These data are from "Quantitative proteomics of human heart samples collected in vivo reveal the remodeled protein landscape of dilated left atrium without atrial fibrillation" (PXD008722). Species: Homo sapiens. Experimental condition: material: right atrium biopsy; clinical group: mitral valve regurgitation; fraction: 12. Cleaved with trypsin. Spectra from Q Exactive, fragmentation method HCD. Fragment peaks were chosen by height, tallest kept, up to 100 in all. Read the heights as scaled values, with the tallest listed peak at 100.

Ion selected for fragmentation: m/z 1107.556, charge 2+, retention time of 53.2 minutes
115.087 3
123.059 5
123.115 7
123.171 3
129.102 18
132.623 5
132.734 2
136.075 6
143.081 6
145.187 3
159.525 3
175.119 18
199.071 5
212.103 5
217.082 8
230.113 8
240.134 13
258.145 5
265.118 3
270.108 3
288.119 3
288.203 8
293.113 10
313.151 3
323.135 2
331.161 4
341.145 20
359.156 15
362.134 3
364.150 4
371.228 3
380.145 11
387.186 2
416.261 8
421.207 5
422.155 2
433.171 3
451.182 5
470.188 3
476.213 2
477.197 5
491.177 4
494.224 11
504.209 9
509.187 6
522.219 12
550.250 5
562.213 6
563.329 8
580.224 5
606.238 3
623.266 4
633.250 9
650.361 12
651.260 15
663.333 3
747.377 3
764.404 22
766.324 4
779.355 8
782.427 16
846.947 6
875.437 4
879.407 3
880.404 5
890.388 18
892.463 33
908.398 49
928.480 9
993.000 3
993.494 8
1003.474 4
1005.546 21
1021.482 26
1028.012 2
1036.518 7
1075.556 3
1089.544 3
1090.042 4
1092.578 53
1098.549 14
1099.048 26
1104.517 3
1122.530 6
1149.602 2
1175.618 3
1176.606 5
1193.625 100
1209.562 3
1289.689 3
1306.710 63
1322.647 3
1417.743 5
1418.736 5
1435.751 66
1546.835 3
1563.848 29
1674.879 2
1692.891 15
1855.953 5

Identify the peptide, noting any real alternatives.
AASEYEKEITSLQNSFQLR
Confidence: 99%
Competing matches: none

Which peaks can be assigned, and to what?
115.09 (a2+), 136.08 (immonium Y), 143.08 (b2+), 175.12 (y1+), 199.07 (internal SE-H2O), 212.10 (b3-H2O+), 217.08 (internal SE), 230.11 (b3+), 240.13 (internal EK-H2O), 258.15 (internal EK), 265.12 (internal EY-CO), 270.11 (internal ASE-H2O), 288.12 (internal ASE), 288.20 (y2+), 293.11 (internal EY), 331.16 (a4+), 341.15 (b4-H2O+), 359.16 (b4+), 362.13 (internal SEY-H2O), 371.23 (internal KEI), 380.15 (internal SEY), 387.19 (internal EKE), 416.26 (y3+), 421.21 (internal YEK), 422.16 (internal EYE), 451.18 (internal ASEY), 494.22 (a5+), 504.21 (b5-H2O+), 509.19 (internal SEYE), 522.22 (b5+), 550.25 (internal EYEK), 563.33 (y4+), 623.27 (a6+), 633.25 (b6-H2O+), 650.36 (y5+), 651.26 (b6+), 747.38 (y6-NH3+), 764.40 (y6+), 779.36 (b7+), 782.43 (y13++), 846.95 (y14++), 875.44 (y7-NH3+), 880.40 (a8+), 890.39 (b8-H2O+), 892.46 (y7+), 908.40 (b8+), 928.48 (y15++), 993.00 (y16++), 993.49 (a9+), 1003.47 (b9-H2O+), 1005.55 (y8+), 1021.48 (b9+), 1028.01 (y17-NH3++), 1036.52 (y17++), 1075.56 (y9-NH3+), 1092.58 (y9+), 1098.55 (p-H2O++), 1099.05 (p-NH3++), 1104.52 (b10-H2O+), 1122.53 (b10+), 1175.62 (y10-H2O+), 1176.61 (y10-NH3+), 1193.63 (y10+), 1209.56 (b11+), 1289.69 (y11-NH3+), 1306.71 (y11+), 1322.65 (b12+), 1417.74 (y12-H2O+), 1418.74 (y12-NH3+), 1435.75 (y12+), 1563.85 (y13+), 1674.88 (y14-H2O+), 1692.89 (y14+), 1855.95 (y15+)

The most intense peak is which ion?
m/z 1193.625 corresponds to y10+, i.e. the last 10 residues (TSLQNSFQLR), charge 1+.

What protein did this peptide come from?
Sarcolemmal membrane-associated protein (SLMAP, Q14BN4), residues 622 to 640.

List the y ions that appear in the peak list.
y1, y2, y3, y4, y5, y6, y7, y8, y9, y10, y11, y12, y13, y14, y15, y16 and y17.

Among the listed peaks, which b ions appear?
b2, b3, b4, b5, b6, b7, b8, b9, b10, b11 and b12.